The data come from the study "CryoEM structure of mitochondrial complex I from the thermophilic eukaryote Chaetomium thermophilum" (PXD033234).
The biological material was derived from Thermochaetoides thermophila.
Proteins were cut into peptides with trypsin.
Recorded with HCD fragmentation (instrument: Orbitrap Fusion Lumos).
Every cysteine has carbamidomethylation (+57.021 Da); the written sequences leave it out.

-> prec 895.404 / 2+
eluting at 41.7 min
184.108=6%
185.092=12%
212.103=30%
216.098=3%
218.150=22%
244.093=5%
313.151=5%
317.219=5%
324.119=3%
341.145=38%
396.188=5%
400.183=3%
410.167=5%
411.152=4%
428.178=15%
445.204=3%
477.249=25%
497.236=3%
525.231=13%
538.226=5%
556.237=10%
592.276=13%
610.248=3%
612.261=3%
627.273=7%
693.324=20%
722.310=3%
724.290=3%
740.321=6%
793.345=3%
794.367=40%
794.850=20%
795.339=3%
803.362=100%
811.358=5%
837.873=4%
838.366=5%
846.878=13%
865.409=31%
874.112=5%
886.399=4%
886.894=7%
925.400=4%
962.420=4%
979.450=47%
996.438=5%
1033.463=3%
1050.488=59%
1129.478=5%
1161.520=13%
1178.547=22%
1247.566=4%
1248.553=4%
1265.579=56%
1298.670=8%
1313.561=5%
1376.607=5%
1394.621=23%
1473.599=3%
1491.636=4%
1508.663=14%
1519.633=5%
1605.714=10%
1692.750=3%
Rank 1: PSPNESQANATTDCVAK
Estimated confidence: 99%
Elemental formula: C71H116N22O30S
Theoretical neutral mass: 1788.7948 Da
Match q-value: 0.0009
Precursor neutral mass: 1788.793 Da
Termini: one end was not made by the enzyme
Order not fixed by the main ion series: A16-K17
What each peak is: 218.15: y2 | 317.22: y3 | 477.25: y4 | 592.28: y5 | 693.32: y6 | 794.37: y7 | 865.41: y8 | 979.45: y9 | 1050.49: y10 | 1178.55: y11 | 1265.58: y12 | 1394.62: y13 | 1508.66: y14 | 1605.71: y15 | 803.36: y15++ | 1692.75: y16 | 846.88: y16++ | 185.09: b2 | 396.19: b4 | 525.23: b5 | 612.26: b6 | 740.32: b7 | 811.36: b8 | 925.40: b9 | 996.44: b10 | 1313.56: b13 | 1473.60: b14 | 962.42: y9-NH3 | 1033.46: y10-NH3 | 1161.52: y11-NH3 | 1247.57: y12-H2O | 1248.55: y12-NH3 | 1376.61: y13-H2O | 1491.64: y14-NH3 | 794.85: y15-NH3++ | 837.87: y16-H2O++ | 838.37: y16-NH3++ | 722.31: b7-H2O | 793.35: b8-H2O | 497.24: a5 | 886.40: p-H2O++ | 886.89: p-NH3++ | 184.11: internal PN-CO | 212.10: internal PN | 216.10: internal SQ | 244.09: internal NE | 341.15: internal PNE | 428.18: internal SPNE | 556.24: internal PNESQ | 627.27: internal PNESQA